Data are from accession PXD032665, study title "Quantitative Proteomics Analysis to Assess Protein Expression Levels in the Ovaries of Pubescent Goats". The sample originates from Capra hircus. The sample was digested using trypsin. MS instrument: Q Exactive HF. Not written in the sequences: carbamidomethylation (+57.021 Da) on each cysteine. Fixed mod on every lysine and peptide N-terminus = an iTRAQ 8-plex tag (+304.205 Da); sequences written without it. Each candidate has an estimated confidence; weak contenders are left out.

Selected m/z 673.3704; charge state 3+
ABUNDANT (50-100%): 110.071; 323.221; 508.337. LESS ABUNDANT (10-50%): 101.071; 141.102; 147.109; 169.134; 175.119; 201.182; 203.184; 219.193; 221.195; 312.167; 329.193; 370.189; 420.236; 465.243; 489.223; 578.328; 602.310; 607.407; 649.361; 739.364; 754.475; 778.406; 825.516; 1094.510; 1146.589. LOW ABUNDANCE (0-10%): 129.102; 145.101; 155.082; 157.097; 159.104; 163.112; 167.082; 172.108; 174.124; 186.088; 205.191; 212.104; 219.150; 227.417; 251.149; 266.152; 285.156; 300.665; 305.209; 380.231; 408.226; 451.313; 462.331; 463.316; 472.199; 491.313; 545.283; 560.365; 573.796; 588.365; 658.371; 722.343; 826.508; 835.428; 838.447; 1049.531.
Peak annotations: 175.119: y1 +R; 329.193: y3 +PG; 489.223: y4 +C; 602.310: y5 +L; 739.364: y6 +H; 370.189: y6++; 838.447: y7 +V; 1049.531: y10 +GGP; 1146.589: y11 +P; 573.796: y11++; 312.167: y3-NH3; 472.199: y4-NH3; 722.343: y6-NH3; 212.104: int PGG; 408.226: int PGGPV; 545.283: int PGGPVH; 101.071: imm Q; 110.071: imm H
Shortlist:
1. VGQPSVPGGPVHLCPGR: high, 99%
Mods: only the fixed ones | Explained intensity: 36% | Specificity: one end was not made by the enzyme | Residues the ladder does not order: V1-V6, G8-P10, P15-G16